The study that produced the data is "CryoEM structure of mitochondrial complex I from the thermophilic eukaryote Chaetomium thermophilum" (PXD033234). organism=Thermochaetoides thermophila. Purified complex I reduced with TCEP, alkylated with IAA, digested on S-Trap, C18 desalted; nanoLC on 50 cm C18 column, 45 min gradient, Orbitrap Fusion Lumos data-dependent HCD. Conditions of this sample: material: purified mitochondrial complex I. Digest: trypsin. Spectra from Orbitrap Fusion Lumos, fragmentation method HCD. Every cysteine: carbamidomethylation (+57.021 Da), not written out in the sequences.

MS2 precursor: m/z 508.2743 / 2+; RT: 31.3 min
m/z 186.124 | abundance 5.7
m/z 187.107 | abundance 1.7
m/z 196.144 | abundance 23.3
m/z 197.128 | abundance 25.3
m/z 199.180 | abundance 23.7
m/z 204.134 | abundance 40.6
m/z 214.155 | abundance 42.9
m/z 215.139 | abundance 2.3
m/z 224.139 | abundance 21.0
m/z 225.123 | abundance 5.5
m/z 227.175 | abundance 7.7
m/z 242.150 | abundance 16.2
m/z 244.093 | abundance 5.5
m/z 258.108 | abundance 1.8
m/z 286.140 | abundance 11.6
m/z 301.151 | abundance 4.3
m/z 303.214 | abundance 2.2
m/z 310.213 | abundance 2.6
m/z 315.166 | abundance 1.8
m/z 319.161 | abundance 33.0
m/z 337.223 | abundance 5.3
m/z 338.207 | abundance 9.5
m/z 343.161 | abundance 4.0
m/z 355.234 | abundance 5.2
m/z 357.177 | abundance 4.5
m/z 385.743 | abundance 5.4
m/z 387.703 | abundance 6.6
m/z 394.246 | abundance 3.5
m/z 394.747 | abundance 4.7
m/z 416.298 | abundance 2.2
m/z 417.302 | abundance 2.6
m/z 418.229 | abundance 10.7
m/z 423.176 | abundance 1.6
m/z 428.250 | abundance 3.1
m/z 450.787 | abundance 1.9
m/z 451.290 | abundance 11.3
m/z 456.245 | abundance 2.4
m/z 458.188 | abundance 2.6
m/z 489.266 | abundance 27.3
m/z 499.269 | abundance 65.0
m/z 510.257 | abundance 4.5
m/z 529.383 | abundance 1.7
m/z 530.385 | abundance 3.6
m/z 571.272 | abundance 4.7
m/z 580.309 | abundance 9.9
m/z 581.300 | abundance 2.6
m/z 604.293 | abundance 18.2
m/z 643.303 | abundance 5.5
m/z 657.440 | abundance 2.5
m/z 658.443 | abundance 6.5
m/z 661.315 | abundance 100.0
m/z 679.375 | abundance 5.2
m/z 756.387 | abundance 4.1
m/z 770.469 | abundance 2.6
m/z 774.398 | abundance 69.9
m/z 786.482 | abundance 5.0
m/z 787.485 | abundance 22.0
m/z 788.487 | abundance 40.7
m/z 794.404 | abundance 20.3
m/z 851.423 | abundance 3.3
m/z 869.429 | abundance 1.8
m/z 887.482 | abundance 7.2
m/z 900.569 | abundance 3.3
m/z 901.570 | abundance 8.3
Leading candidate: QLLGDAVDGK
Confidence: 0.99
Molecular formula: C43H74N12O16 | Calculated monoisotopic mass: 1014.5346 Da | Mass error: -0.5 ppm | Share of listed intensity explained: 71% | Bond coverage: 9 of 9 | Species: Chaetomium thermophilum
Fragment annotation:
mz,ion
186.124,y2-H2O
187.107,y2-NH3
204.134,y2
214.155,a2
224.139,b2-H2O
225.123,b2-NH3
242.150,b2
244.093,int GDA
286.140,int LGD
301.151,y3-H2O
319.161,y3
337.223,b3-H2O
338.207,b3-NH3
343.161,int GDAV
355.234,b3
357.177,int LGDA
387.703,y8^2
394.246,b4-H2O
418.229,y4
489.266,y5
499.269,p-H2O^2
510.257,b5-NH3
580.309,b6-H2O
604.293,y6
643.303,y7-H2O
661.315,y7
679.375,b7-H2O
756.387,y8-H2O
774.398,y8
794.404,b8-H2O
851.423,b9-H2O
869.429,b9
887.482,y9
Likely also present: IIEQILKR/2 at m/z 506.83, with b2 227.175, y2 303.214, y3 416.298, y4 529.383, y5 657.440, y6 786.482